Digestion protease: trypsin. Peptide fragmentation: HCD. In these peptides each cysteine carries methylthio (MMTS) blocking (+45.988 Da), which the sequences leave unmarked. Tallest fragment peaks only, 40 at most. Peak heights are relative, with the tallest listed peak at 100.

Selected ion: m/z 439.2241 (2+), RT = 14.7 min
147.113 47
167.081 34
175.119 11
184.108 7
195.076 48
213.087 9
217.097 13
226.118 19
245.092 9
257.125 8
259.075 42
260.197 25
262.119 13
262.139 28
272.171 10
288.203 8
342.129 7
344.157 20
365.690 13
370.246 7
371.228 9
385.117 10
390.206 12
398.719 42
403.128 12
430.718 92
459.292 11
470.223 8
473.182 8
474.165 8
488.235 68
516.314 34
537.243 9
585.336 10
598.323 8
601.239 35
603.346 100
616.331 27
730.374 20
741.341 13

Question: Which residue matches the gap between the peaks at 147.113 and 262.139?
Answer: The residue mass of aspartate (D) is 115.027, which matches the gap of 115.026.

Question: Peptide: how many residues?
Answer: Residues: 7.

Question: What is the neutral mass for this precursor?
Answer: 876.434 Da [(m/z − 1.00728) × 2].

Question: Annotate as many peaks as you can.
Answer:
147.113	y1 +K
262.139	y2 +D
488.235	y4 +PE
616.331	y5 +K
730.374	y6 +N
365.690	y6++
262.119	b2 +FN
470.223	y4-H2O
598.323	y5-H2O
245.092	b2-NH3
342.129	internal-PED

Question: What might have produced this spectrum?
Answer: FNKPEDK
Assignment confidence: secure

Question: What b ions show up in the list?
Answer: b2.

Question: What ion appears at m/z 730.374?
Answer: It is y6 at m/z 730.374: the last 6 residues (NKPEDK), charge 1+.